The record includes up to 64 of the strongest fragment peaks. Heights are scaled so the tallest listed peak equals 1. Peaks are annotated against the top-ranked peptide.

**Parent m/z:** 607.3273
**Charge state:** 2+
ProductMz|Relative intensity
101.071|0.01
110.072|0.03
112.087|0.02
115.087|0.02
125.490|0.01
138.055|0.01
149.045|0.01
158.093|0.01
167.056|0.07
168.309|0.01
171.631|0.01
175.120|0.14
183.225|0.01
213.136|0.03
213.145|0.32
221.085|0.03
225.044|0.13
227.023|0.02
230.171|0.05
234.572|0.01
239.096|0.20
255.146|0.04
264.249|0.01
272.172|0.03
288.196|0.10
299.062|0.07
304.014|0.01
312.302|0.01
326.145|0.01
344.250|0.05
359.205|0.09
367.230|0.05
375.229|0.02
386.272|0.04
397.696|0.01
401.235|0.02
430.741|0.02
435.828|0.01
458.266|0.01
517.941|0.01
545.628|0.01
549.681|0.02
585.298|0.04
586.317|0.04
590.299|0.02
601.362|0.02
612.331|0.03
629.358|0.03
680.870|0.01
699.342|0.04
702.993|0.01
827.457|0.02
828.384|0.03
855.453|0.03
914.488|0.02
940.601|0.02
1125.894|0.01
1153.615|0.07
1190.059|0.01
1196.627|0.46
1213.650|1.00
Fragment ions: [(175.120, "y1 +R"), (272.172, "y2 +P"), (359.205, "y3 +S"), (585.298, "y5 +PE"), (828.384, "y7 +NE"), (386.272, "b1 +(tmt)-R"), (629.358, "b3 +NE"), (855.453, "b5 +PE"), (158.093, "y1-NH3"), (255.146, "y2-NH3"), (612.331, "b3-NH3"), (601.362, "a3"), (827.457, "a5"), (1213.650, "p"), (112.087, "immonium R-NH3"), (230.171, "intact tag")]
Top candidate: (tmt)-RNEPESPR, probability 0.90
Modified residues: a TMT 6/10/11-plex tag on the N-terminus
Monoisotopic mass: 1212.6414 Da
Precursor error: -1.1 ppm
Share of listed intensity explained: 43%
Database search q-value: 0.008
Protein: Pre-mRNA-splicing factor ATP-dependent RNA helicase PRP16 (DHX38, Q92620)
Protein positions: 194-201
Neutral mass: 1212.640 Da
Stretches of unproven order: N2-E3, P4-E5

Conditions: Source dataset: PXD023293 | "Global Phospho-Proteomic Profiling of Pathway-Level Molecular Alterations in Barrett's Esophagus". Sample organism: Homo sapiens. Biopsies lysed in 8 M urea, homogenized, reduced/alkylated, trypsin digested, TMT-11plex labelled and pooled; offline reverse-phase fractionation (discovery cohort); TiO2 phosphopeptide enrichment; Easy nLC 1200 nanoflow LC on Q Exactive HF-X, HCD; MaxQuant search. The sample: material: esophageal biopsy; multiplexed: Barrett's esophagus, paired adjacent normal and non-Barrett's control biopsies. Digest: trypsin. For these measurements the instrument was Q Exactive HF-X. The software merged each recognised isotope cluster into one peak at charge 1.